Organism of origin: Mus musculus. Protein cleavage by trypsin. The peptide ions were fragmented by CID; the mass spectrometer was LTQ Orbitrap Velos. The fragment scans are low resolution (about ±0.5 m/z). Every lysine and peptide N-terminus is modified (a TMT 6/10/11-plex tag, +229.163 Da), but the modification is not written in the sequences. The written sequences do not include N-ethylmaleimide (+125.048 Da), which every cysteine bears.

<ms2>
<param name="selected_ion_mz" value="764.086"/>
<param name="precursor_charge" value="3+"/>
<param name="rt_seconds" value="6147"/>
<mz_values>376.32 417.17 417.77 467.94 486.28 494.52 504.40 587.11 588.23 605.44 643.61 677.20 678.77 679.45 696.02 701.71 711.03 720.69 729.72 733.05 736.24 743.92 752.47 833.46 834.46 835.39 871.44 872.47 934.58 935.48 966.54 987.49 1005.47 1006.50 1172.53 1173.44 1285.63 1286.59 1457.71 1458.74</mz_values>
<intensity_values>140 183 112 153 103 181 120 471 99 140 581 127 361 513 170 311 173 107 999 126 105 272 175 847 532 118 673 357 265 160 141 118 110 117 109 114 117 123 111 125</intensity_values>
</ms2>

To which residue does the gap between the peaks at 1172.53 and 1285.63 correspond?
Delta = 113.10; match: leucine or isoleucine (L/I) (residue mass 113.08).

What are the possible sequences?
CNSVLPGFIATPMTQK, secure, 99%

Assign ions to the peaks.
| m/z | ion |
|---|---|
| 729.72 | b11^2 |
| 833.46 | y5 |
| 871.44 | b5 |
| 643.61 | b9^2 |
| 834.46 | y5+i |
| 587.11 | b8^2 |
| 678.77 | b10^2 |
| 872.47 | b5+i |
| 934.58 | y6 |
| 935.48 | y6+i |
| 467.94 | y6^2 |
| 376.32 | y1 |
| 605.44 | y3 |
| 1458.74 | b11+i |
| 504.40 | y2 |
| 987.49 | y7-18 |
| 1285.63 | b9 |
| 1457.71 | b11 |
| 1005.47 | y7 |
| 1172.53 | b8 |
| 720.69 | b11-18^2 |
| 486.28 | y2-18 |

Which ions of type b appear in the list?
b5, b8, b9, b10 and b11.

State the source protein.
(3R)-3-hydroxyacyl-CoA dehydrogenase (Hsd17b8, P50171), residues 192 to 207.

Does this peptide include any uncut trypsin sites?
Count: 0.

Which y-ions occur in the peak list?
y1, y2, y3, y5, y6 and y7.